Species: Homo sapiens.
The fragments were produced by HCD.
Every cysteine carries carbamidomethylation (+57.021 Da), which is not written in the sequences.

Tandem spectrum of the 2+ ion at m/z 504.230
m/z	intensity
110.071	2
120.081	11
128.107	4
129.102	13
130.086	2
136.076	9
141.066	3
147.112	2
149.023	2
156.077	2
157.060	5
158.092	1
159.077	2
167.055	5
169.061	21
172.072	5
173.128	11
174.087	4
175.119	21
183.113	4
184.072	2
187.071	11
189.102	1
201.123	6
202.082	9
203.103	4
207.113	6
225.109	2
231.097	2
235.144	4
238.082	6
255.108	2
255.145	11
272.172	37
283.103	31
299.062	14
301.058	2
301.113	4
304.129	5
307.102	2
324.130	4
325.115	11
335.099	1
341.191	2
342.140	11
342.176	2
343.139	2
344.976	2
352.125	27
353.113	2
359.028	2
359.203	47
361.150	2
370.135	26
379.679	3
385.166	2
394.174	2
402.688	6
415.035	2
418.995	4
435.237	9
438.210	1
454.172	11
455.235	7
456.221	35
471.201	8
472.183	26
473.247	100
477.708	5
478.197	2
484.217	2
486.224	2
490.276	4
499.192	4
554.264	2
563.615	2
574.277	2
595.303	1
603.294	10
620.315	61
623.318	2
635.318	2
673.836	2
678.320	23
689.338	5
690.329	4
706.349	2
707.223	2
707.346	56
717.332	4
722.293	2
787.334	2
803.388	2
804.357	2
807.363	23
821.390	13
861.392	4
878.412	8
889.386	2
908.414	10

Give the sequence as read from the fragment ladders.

The precursor sits at m/z 504.230 with charge 2+, so the neutral mass is 1006.445 Da.

y series | from C-terminus | start H2O + H+ (19.018):
y1 175.119: +156.101 = R
y2 272.172: +97.053 = P
y3 359.203: +87.031 = S
y4 473.247: +114.044 = N
y5 620.315: +147.068 = F
y6 707.346: +87.031 = S
y7 821.390: +114.044 = N
y8 878.412: +57.022 = G
The gap from the last y ion to the whole peptide (MH+) is 129.04, which corresponds to E

b series (read from the N-terminus; start 1.007, a proton):
b 187.071: +186.064 = a gap that fits W, or A + D, or E + G (order open)
b 301.113: +114.042 = N

Peptide match EGNSFNSPR; calc. mass 1006.447 Da.

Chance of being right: 99%
Peak identities:
ion	m/z
y4	473.25
y5	620.32
y6	707.35
y3	359.20
y2	272.17
y4-NH3	456.22
b3-H2O	283.10
b4-H2O	370.14
b2-H2O	169.06
y1	175.12
y7	821.39
b2	187.07
F immonium	120.08
y2-NH3	255.15
y5-NH3	603.29
NS internal	202.08
y8	878.41
y4-H2O	455.24
y7-NH3²⁺	402.69
GN internal	172.07
y6-H2O	689.34
y8-NH3	861.39
b3	301.11
NS-CO internal	174.09
y3-NH3	342.18
a2	159.08
y7-NH3	804.36
y3-H2O	341.19
NS-H2O internal	184.07
y1-NH3	158.09